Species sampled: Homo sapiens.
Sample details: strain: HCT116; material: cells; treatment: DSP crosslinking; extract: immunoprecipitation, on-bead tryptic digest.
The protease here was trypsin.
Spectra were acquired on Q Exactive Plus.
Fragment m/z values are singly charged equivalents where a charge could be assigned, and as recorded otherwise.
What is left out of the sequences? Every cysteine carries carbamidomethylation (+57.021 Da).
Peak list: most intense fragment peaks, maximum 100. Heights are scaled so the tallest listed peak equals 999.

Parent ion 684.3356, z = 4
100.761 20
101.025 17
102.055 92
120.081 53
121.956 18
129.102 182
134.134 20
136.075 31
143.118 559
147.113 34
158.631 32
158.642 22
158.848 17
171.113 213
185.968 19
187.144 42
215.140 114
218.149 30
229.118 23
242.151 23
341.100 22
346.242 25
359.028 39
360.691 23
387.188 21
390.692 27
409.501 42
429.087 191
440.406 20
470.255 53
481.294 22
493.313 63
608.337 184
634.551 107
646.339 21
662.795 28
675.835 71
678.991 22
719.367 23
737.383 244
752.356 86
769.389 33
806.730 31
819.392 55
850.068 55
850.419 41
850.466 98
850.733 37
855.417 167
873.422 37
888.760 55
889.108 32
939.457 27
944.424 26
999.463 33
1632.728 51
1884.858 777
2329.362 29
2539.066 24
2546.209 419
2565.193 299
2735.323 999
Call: AVEEKIEW[Trp->Kynurenin]LESHQDADIEDFKAK (75%)
Assigned peaks: b16 at 1884.86; a2 at 143.12; y21-H2O at 2546.21; y6 at 737.38; b2 at 171.11; y5 at 608.34; y1-H2O at 129.10; y21+++ at 855.42; y7 at 850.47; E immonium at 102.06; y13++ at 752.36; y4 at 493.31; F immonium at 120.08; y14 at 1632.73; y15++ at 873.42; y1 at 147.11; y19+++ at 769.39; b17++ at 999.46; y2 at 218.15; y3 at 346.24; y6-H2O at 719.37; int VE at 229.12; int EEK at 387.19